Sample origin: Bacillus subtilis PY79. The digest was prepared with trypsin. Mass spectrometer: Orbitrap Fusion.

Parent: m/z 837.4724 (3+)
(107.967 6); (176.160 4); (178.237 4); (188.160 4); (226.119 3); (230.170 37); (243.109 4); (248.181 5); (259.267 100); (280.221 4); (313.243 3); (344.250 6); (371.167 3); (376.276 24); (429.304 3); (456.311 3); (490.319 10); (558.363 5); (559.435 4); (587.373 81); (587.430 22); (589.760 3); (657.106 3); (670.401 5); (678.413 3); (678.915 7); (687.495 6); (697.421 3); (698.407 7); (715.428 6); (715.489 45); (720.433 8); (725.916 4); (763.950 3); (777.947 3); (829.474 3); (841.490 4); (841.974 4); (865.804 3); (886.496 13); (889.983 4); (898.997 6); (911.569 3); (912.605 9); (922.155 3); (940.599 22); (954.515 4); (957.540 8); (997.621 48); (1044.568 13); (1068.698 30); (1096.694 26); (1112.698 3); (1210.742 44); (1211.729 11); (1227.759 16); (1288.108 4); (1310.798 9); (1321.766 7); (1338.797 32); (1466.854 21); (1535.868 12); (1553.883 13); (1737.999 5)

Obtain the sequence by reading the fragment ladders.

A precursor at m/z 837.4724 with charge 3+ means a neutral mass of 2509.395 Da.

y fragments, read from the C-terminus, starting with one water and one proton (19.018):
y1 376.276: +357.258 = K(+229.16)
y2 490.319: +114.043 = N
y3 587.373: +97.054 = P
y4 715.428: +128.055 = Q
y5 829.474: +114.046 = N
y6 886.496: +57.022 = G
y7 957.540: +71.044 = A
y8 1044.568: +87.028 = S
MH+ - last y ion: 1465.83 = a gap (residues unknown)

b series read N-terminus first; origin at a proton (1.007):
b1 587.430: +586.423 = K(+229.16) with the terminal +229.16
b2 715.489: +128.059 = Q
b4 940.599: +225.110 = possibly P + Q
b5 997.621: +57.022 = G
b6 1096.694: +99.073 = V
b7 1210.742: +114.048 = N
b8 1338.797: +128.055 = Q
b9 1466.854: +128.057 = Q
b10 1553.883: +87.029 = S

These singly charged ions give only part of the sequence: (tmt)-K(tmt)Q(225.110 Da)GVNQQSAGNQPNK(tmt).

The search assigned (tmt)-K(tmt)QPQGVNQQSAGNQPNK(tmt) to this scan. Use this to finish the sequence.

PQ weighs 225.111, for the gap of 225.110.
Total: 2509.397 Da calculated, 2509.395 Da from the precursor.

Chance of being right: 0.99
Labelled peaks:
* 587.37 = y3
* 997.62 = b5
* 715.49 = b2
* 1210.74 = b7
* 230.17 = tag ion
* 1338.80 = b8
* 1068.70 = a6
* 1096.69 = b6
* 376.28 = y1
* 940.60 = b4
* 587.43 = b1
* 1466.85 = b9
* 886.50 = y6
* 1044.57 = y8
* 1553.88 = b10
* 1535.87 = b10-H2O
* 490.32 = y2
* 912.61 = a4
* 1310.80 = a8
* 957.54 = y7
* 698.41 = y4-NH3
* 1321.77 = b8-NH3
* 715.43 = y4
* 687.50 = a2
* 889.98 = b13-NH3++
* 243.11 = int NQ
* 559.44 = a1
* 697.42 = y4-H2O
* 829.47 = y5
* 371.17 = int NQQ
* 226.12 = int QP